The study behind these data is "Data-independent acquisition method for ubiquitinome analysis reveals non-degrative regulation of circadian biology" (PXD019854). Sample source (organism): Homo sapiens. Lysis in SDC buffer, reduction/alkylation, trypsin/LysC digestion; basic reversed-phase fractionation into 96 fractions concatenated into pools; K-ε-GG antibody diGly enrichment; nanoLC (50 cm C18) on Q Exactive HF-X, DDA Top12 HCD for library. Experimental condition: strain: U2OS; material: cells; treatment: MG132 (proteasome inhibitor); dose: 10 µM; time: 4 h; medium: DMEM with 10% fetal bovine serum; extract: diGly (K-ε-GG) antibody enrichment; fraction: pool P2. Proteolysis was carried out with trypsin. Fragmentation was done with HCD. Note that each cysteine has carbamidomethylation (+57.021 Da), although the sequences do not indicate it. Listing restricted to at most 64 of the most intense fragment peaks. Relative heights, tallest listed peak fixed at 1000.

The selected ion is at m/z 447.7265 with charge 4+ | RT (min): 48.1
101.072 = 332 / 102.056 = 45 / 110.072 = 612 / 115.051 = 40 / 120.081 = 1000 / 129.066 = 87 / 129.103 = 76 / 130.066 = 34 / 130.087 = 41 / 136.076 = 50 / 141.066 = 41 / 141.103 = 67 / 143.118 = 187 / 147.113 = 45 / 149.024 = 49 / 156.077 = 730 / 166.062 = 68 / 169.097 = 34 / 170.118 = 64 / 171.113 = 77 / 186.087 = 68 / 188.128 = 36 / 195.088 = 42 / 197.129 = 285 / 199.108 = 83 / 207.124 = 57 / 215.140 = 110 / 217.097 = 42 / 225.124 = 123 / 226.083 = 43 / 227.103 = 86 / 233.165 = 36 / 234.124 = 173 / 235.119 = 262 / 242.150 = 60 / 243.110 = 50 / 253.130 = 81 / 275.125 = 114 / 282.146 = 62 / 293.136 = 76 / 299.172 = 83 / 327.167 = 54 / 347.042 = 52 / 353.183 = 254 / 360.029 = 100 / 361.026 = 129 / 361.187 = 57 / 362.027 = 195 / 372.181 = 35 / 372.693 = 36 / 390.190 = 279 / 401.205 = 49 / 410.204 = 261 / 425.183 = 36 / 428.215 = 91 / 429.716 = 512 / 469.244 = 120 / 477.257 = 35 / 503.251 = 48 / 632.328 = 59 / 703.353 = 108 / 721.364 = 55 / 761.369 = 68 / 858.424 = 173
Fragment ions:
* 156.077 = y1 +H
* 293.136 = y2 +H
* 390.190 = y3 +P
* 632.328 = y4 +K[+114.0429]
* 761.369 = y5 +E
* 858.424 = y6 +P
* 429.716 = y6++
* 503.251 = y7++ +F
* 428.215 = b4
* 275.125 = y2-H2O
* 372.181 = y5-H2O++
* 225.124 = b2-H2O
* 353.183 = b3-H2O
* 410.204 = b4-H2O
* 102.056 = a1
* 215.140 = a2
* 143.118 = int GL-CO
* 171.113 = int GL
* 186.087 = int QG
* 199.108 = int PE-CO
* 207.124 = int PH-CO
* 227.103 = int PE
* 235.119 = int PH
* 242.150 = int LQ
* 243.110 = int QN
* 299.172 = int LQG
* 469.244 = int PEK[+114.0429]
* 477.257 = int K[+114.0429]PH
* 703.353 = int PEK[+114.0429]PH
* 101.072 = imm Q
* 110.072 = imm H
* 120.081 = imm F
Sequences that fit:
* ELQGLQNFPEK[+114.0429]PHH, 99%
Error: +1.0 ppm; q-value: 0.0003; Protein: Protein UXT (UXT, Q9UBK9); Species: Homo sapiens; Observed mass: 1786.877 Da; Order taken from the database: E1-G4, L5-N7